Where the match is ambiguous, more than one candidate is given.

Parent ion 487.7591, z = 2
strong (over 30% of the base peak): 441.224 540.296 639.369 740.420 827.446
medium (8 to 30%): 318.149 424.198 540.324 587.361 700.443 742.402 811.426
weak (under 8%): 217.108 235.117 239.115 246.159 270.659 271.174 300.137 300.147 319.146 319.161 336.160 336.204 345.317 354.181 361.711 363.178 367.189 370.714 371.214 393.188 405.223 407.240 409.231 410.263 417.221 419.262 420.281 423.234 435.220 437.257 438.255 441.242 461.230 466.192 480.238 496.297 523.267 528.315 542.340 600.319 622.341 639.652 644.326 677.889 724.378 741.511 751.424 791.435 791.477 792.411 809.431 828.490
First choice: FSTVVHER [very strong]
Elemental formula: C43H67N13O13 | Theoretical neutral mass: 973.4981 Da | Error: +5.7 ppm | Intensity explained: 63% | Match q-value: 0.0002 | Neutral mass: 973.504 Da | Residues whose order the peaks leave open: H6-R8
Fragment ions:
- 318.15: b(3)-H2O
- 336.16: b(3)
- 361.71: y(6)-H2O 2+
- 370.71: y(6) 2+
- 405.22: y(7)-H2O 2+
- 417.22: b(4)-H2O
- 424.20: y(3)-NH3
- 435.22: b(4)
- 437.26: int TVVH
- 441.22: y(3)
- 523.27: y(4)-NH3
- 540.30: y(4)
- 622.34: y(5)-NH3
- 639.37: y(5)
- 740.42: y(6)
- 809.43: y(7)-H2O
- 827.45: y(7)

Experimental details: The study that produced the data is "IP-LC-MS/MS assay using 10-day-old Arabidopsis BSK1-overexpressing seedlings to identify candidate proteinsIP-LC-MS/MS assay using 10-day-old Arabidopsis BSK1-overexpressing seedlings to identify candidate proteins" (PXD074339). Taxonomy: Arabidopsis thaliana. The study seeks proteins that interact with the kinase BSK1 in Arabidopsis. The digest was prepared with trypsin. Acquisition: CID on timsTOF Pro.